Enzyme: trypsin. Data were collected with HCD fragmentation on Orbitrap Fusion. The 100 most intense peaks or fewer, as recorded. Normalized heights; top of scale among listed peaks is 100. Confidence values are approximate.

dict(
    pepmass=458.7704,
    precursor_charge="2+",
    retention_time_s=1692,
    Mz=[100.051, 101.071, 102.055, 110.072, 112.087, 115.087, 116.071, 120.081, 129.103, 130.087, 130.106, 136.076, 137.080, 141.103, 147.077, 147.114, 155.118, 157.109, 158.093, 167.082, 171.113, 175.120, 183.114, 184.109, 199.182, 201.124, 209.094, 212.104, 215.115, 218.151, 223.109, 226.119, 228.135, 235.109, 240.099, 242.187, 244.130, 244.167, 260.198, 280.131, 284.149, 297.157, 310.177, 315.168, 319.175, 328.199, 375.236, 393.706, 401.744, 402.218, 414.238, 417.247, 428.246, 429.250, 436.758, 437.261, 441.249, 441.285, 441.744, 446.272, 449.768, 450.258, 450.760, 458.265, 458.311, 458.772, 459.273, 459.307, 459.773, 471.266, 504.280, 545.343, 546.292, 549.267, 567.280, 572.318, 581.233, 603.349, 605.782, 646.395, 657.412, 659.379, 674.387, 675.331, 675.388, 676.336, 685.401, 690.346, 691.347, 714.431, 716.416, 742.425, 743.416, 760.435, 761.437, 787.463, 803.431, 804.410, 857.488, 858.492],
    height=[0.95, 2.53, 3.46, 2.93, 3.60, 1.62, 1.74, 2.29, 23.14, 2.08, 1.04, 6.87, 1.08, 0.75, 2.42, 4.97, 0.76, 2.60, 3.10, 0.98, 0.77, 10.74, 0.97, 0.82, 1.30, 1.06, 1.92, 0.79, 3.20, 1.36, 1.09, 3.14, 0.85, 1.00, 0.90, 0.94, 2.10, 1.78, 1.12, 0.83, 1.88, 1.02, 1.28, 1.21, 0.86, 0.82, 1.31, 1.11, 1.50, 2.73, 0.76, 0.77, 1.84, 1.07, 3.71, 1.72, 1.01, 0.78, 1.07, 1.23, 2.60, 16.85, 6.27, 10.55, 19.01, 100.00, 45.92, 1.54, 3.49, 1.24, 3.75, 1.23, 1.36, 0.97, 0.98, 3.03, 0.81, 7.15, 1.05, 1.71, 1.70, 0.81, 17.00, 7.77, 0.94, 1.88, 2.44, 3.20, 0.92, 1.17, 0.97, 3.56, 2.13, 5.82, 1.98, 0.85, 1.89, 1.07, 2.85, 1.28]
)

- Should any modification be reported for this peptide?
  No, none to report.

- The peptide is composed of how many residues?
  8 residues in total.

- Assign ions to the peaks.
  Imm-R-NH3 at 112.087, y1-H2O at 157.109, y1-NH3 at 158.093, y1 at 175.120, y2-NH3 at 215.115, int(NTV-H2O) at 297.157, int(NTV) at 315.168, y3-NH3 at 328.199, y4 at 446.272, parent-H2O++ at 449.768, parent-NH3++ at 450.258, parent-NH3++ M+1 at 450.760, parent++ at 458.772, parent++ M+1 at 459.273, parent++ M+2 at 459.773, b4 at 471.266, y5 at 545.343, b5 at 572.318, y6 at 646.395, a6 at 657.412, b6 at 685.401, a7 at 714.431, b7 at 742.425, y7 at 760.435, y7 M+1 at 761.437

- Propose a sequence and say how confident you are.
  RNTVTLGR
Chance of being right: 0.99
Next best: n/a